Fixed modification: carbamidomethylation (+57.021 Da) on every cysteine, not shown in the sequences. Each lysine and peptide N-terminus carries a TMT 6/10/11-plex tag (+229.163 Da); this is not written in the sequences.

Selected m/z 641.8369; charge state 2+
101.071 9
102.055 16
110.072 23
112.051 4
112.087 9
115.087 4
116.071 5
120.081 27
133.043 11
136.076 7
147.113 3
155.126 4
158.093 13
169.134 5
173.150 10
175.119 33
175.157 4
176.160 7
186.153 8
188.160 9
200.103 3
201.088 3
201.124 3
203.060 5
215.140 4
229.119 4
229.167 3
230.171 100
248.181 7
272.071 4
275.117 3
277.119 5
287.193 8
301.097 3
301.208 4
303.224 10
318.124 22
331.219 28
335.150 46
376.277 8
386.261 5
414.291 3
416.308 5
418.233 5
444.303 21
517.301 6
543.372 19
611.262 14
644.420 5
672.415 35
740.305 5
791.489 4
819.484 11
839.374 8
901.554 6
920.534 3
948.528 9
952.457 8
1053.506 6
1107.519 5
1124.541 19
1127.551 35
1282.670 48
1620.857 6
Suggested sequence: TIVEFECR
ID confidence: 0.99
Alternative assignments: n/a
Modified residues: only the fixed ones | Formula: C53[13C]4H92N13[15N]O17S | Share of listed intensity explained: 67% | Bonds covered: 7 of 7 | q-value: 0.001 | From protein: CXXC motif containing zinc binding protein (CZIB, Q9NWV4) | Location: 96-103 | Protein's organism: Homo sapiens | Precursor neutral mass: 1281.659 Da
Fragment ions: 175.119 is y1 +R; 335.150 is y2 +C; 611.262 is y4 +FE; 740.305 is y5 +E; 839.374 is y6 +V; 952.457 is y7 +I; 331.219 is b1 +T; 444.303 is b2 +I; 543.372 is b3 +V; 672.415 is b4 +E; 819.484 is b5 +F; 948.528 is b6 +E; 158.093 is y1-NH3; 318.124 is y2-NH3; 303.224 is a1; 416.308 is a2; 644.420 is a4; 791.489 is a5; 920.534 is a6; 1282.670 is parent; 201.124 is int VE-CO; 229.119 is int VE; 277.119 is int EF; 102.055 is imm(E); 112.087 is imm(R-NH3); 120.081 is imm(F); 133.043 is imm(C(cam)); 230.171 is whole tag

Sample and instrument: The sample analysed here came from Homo sapiens. Sample conditions: strain: iPSC line with NKX2-1 GFP and SFTPC tdTomato reporters; material: iPSC-derived alveolar epithelial type 2 cells; genotype: doxycycline-inducible KRAS G12D in AAVS1; extract: whole proteome; tmt mix: doxycycline vs vehicle. The peptides come from proteins digested with trypsin. Spectra from Q Exactive HF-X. The peak lists were processed by MaxQuant, which moves fragments of known charge to their 1+ m/z.